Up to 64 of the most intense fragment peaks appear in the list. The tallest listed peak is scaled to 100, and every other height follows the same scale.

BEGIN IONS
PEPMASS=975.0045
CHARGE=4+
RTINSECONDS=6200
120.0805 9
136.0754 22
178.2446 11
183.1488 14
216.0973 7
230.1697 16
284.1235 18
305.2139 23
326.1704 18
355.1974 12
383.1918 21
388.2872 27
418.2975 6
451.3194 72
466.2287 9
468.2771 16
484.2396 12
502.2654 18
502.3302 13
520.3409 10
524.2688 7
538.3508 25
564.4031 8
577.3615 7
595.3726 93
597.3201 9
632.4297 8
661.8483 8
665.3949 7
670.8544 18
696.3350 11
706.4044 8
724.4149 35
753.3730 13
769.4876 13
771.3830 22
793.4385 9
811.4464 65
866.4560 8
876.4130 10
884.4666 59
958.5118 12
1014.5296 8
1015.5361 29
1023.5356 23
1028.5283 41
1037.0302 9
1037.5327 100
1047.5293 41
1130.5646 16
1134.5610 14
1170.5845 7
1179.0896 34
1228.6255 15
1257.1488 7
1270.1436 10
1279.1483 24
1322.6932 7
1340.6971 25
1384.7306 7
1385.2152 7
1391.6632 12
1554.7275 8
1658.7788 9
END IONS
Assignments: 451.3194 is y(1) +K[TMTpro] | 538.3508 is y(2) +S | 595.3726 is y(3) +G | 724.4149 is y(4) +E | 811.4464 is y(5) +S | 958.5118 is y(6) +F | 1015.5361 is y(7) +G | 1130.5646 is y(8) +N[Deamidated] | 1340.6971 is y(10) +PL | 670.8544 is y(10)²⁺ | 468.2771 is b(1) +[TMTpro]-Y | 597.3201 is b(2) +E | 771.3830 is b(4) +SS | 884.4666 is b(5) +L | 1047.5293 is b(6) +Y | 1134.5610 is b(7) +S | 1391.6632 is b(9) +QE | 1554.7275 is b(10) +Y | 1037.5327 is b(12)²⁺ +SK[TMTpro] | 1179.0896 is b(15)²⁺ +PAD | 1228.6255 is b(16)²⁺ +V | 1279.1483 is b(17)²⁺ +T | 520.3409 is y(2)-H2O | 577.3615 is y(3)-H2O | 706.4044 is y(4)-H2O | 793.4385 is y(5)-H2O | 1322.6932 is y(10)-H2O | 661.8483 is y(10)-H2O²⁺ | 753.3730 is b(4)-H2O | 866.4560 is b(5)-H2O | 1028.5283 is b(12)-H2O²⁺ | 1170.5845 is b(15)-NH3²⁺ | 1270.1436 is b(17)-H2O²⁺ | 216.0973 is internal SQ | 284.1235 is internal PAD | 326.1704 is internal PLN[Deamidated] | 383.1918 is internal PADV | 484.2396 is internal PADVT | 120.0805 is Imm-F | 136.0754 is Imm-Y | 305.2139 is cleaved tag
Candidate: [TMTpro]-YESSLYSQEYSK[TMTpro]PADVTPLN[Deamidated]GFSEGSK[TMTpro] 0.99
Theoretical neutral mass: 3895.9825 Da
Precursor mass error: +1.6 ppm
Species: Homo sapiens
Observed mass: 3895.989 Da
Order not shown by the fragments: Q8-E9, S11-K12, P13-D15, P18-L19

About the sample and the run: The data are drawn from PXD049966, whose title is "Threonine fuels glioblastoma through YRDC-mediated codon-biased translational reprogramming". The biological material was derived from Homo sapiens. The sample: strain: GSC456; material: glioblastoma stem cells; health: glioblastoma; fraction: 04. Proteolytic enzyme: trypsin. Which instrument and fragmentation? Orbitrap Fusion Lumos and HCD.